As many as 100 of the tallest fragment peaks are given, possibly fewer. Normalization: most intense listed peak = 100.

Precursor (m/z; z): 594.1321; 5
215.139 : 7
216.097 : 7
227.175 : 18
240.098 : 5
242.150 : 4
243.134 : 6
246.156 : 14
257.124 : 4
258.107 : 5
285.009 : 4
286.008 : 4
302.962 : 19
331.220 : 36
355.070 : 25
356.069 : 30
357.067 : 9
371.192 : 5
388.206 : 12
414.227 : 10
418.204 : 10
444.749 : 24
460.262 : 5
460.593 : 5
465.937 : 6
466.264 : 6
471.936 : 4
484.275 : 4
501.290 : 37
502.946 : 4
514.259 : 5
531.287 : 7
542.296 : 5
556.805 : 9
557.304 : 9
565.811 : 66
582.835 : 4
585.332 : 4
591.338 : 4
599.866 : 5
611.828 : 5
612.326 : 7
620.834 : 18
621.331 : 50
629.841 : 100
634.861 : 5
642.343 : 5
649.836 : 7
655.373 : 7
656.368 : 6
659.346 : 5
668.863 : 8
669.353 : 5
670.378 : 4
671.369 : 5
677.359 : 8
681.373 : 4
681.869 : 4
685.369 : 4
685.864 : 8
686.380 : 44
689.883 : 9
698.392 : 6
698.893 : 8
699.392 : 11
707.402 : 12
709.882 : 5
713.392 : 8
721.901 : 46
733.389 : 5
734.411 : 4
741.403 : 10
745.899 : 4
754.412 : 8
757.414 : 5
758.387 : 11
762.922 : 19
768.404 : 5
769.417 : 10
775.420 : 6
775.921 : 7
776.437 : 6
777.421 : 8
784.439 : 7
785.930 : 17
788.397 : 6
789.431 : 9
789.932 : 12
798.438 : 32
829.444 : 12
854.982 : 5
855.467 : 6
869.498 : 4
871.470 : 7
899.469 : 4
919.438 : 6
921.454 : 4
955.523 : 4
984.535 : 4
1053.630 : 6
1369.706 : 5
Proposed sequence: ILGEKEAKLAQQSQALQELISELDRR
Confidence: very high
Molecular formula: C127H220N38O43
Intensity explained: 64%
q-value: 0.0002
Precursor neutral mass: 2965.624 Da
Labelled peaks: internal EL-CO at 215.139, internal QS at 216.097, b2+ at 227.175, internal QE-H2O at 240.098, internal LQ at 242.150, internal EL at 243.134, internal QQ at 257.124, internal QE at 258.107, y2+ at 331.220, internal LQE at 371.192, y6++ at 388.206, y7++ at 444.749, b13+++ at 466.264, internal LQEL at 484.275, y8++ at 501.290, internal ELDR at 514.259, y9-H2O++ at 556.805, y9-H2O++ iso1 at 557.304, y9++ at 565.811, b11-NH3++ at 582.835, y10-H2O++ at 620.834, y10-NH3++ at 621.331, y10++ at 629.841, b12++ at 655.373, b6+ at 670.378, y11++ at 686.380, b13-H2O++ at 689.883, b13++ at 698.893, b13++ iso1 at 699.392, y12-NH3++ at 713.392, y12++ at 721.901, b14-NH3++ at 754.412, b14++ at 762.922, y13-NH3++ at 777.421, y13++ at 785.930, b15-H2O++ at 789.431, b15-NH3++ at 789.932, b15++ at 798.438, y14++ at 829.444, b16++ at 854.982, y7-NH3+ at 871.470, b10+ at 1053.630

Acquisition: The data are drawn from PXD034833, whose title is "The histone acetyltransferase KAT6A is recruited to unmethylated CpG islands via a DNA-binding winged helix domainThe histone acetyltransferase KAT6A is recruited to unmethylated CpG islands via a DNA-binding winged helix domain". Sample species: Homo sapiens. Conditions of this sample: strain: HEK293; material: cells; extract: FLAG immunoprecipitation. Proteins were cut into peptides with trypsin. MS instrument: Q Exactive HF | fragmentation: HCD.